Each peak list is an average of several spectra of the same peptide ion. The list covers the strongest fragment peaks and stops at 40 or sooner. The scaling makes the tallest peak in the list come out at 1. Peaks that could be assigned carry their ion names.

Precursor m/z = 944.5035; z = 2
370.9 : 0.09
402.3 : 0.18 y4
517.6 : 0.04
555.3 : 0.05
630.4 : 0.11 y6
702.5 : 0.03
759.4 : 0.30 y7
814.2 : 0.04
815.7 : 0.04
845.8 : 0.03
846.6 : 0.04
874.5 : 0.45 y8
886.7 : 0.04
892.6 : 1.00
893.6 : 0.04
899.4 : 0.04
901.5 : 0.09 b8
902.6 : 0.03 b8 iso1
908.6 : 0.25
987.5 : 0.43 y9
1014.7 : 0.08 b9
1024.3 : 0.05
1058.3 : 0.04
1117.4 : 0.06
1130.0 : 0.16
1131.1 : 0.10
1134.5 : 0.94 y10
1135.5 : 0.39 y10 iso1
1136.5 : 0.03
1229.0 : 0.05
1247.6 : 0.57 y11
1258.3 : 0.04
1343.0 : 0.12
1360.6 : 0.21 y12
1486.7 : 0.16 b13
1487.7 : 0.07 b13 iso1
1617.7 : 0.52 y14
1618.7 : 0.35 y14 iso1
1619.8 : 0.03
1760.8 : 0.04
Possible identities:
#1 KAAPC(+57.02)IIFIDEIDAVGR | high
Calculated monoisotopic mass: 1886.9924 Da; Backbone bonds with an ion: 9 of 16; From protein: ATP-dependent zinc metalloprotease FtsH (ftsH, P0AAI3); Residues: 242-258; Protein's organism: Escherichia coli; Stretches of unproven order: K1-A3, P4-C5, I12-D13, A14-R17

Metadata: Species sampled: Escherichia coli. Peptide fragmentation: CID. Fragment masses are of low resolution, good to about 0.5 m/z.